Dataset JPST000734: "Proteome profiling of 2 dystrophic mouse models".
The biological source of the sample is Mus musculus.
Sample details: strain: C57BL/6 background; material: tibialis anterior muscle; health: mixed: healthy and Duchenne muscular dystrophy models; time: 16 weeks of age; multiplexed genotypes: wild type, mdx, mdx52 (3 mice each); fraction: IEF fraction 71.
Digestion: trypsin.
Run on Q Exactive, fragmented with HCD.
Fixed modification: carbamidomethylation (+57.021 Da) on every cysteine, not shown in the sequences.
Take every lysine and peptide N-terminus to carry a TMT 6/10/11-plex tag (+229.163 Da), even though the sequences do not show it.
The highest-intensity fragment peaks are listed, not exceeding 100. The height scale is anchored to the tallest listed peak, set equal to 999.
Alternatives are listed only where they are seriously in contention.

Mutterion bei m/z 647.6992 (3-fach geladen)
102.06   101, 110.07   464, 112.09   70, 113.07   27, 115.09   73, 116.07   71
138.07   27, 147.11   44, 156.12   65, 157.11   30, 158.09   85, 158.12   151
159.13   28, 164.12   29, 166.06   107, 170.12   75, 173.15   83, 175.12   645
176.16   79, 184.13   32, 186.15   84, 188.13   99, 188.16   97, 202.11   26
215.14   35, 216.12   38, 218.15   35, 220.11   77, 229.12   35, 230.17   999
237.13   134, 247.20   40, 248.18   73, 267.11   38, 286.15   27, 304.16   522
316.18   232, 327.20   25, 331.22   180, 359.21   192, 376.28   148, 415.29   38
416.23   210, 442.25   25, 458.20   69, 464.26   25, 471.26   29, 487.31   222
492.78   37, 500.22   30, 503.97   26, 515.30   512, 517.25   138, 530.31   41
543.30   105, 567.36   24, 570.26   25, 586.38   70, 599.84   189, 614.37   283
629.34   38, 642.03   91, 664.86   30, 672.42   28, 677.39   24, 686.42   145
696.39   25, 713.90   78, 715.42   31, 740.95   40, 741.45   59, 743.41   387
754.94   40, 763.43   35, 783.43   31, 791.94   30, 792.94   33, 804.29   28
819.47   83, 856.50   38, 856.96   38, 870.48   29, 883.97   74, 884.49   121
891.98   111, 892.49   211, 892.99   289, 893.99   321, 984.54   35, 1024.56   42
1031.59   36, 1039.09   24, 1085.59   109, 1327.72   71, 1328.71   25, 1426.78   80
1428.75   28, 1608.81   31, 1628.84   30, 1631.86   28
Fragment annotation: 175.12 = y1, 304.16 = y2, 570.26 = y4, 464.26 = y5^2+, 984.54 = y6, 492.78 = y6^2+, 1085.59 = y7, 543.30 = y7^2+, 599.84 = y8^2+, 1327.72 = y9, 1426.78 = y10, 713.90 = y10^2+, 763.43 = y11^2+, 791.94 = y12^2+, 359.21 = b1, 416.23 = b2, 515.30 = b3, 614.37 = b4, 743.41 = b5, 856.50 = b6, 686.42 = b9^2+, 754.94 = b10^2+, 819.47 = b11^2+, 157.11 = y1-H2O, 158.09 = y1-NH3, 286.15 = y2-H2O, 783.43 = y12-NH3^2+, 331.22 = a1, 487.31 = a3, 586.38 = a4, 715.42 = a5, 642.03 = parent-NH3^3+, 215.14 = int. IT, 229.12 = int. VE, 267.11 = int. HE, 415.29 = int. GK, 102.06 = imm E, 110.07 = imm H, 112.09 = imm R-NH3, 230.17 = cleaved tag
Candidate peptides:
1. EGVVEITGKHEER (0.99)
Mods: only the fixed ones; Monoisotopic mass: 1940.0733 Da; Precursor error: +1.3 ppm; Share of listed intensity explained: 61%; Bonds covered: 12 of 12; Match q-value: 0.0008; From protein: Heat shock protein beta-1 (Hspb1, P14602); Species: Mus musculus; Order not shown by the fragments: none